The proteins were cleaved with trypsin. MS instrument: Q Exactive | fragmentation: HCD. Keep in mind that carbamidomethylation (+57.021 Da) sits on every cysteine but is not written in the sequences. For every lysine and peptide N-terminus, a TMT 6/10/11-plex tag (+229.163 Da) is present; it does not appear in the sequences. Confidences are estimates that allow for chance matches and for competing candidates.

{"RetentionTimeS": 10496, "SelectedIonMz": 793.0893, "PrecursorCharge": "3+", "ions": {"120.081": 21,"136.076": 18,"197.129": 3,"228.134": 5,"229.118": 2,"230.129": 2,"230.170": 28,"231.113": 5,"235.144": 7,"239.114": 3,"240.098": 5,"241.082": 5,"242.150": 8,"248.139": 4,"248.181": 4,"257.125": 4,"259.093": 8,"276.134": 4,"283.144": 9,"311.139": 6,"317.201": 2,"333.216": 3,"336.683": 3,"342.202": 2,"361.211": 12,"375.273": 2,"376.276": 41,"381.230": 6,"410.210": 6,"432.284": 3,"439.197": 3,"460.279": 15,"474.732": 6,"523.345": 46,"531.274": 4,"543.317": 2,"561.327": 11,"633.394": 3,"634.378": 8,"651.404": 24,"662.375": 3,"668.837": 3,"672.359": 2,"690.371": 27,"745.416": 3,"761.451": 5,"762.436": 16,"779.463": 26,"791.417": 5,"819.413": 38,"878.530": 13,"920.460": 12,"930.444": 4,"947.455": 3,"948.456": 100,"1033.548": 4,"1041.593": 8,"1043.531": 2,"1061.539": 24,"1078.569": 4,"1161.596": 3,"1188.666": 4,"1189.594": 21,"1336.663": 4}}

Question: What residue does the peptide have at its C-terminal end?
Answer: The residue is lysine (K).

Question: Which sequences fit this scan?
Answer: MVTEEEIQFYVQQFK
Match probability: 99%

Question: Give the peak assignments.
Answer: 120.081 F immonium | 136.076 Y immonium | 228.134 internal VQ | 230.170 whole tag | 241.082 internal EE-H2O | 242.150 internal IQ | 248.139 internal QF-CO | 257.125 internal QQ | 259.093 internal EE | 276.134 internal QF | 283.144 internal FY-CO | 311.139 internal FY | 333.216 a1 | 361.211 b1 | 376.276 y1 | 410.210 internal FYV | 432.284 a2 | 439.197 internal QFY | 460.279 b2 | 523.345 y2 | 543.317 b3-H2O | 561.327 b3 | 633.394 y3-H2O | 634.378 y3-NH3 | 651.404 y3 | 662.375 a4 | 672.359 b4-H2O | 690.371 b4 | 761.451 y4-H2O | 762.436 y4-NH3 | 779.463 y4 | 791.417 a5 | 819.413 b5 | 878.530 y5 | 920.460 a6 | 930.444 b6-H2O | 948.456 b6 | 1033.548 a7 | 1041.593 y6 | 1043.531 b7-H2O | 1061.539 b7 | 1161.596 a8 | 1188.666 y7 | 1189.594 b8 | 1336.663 b9

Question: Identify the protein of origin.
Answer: Bifunctional epoxide hydrolase 2 (EPHX2, P34913), residues 441 to 455.

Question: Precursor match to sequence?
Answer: We calculate m/z 793.0886, so the error is +0.8 ppm.

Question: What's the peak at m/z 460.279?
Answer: The signal at m/z 460.279 is annotated b2: the first 2 residues (MV), charge 1+.

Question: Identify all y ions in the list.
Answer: y1, y2, y3, y4, y5, y6 and y7.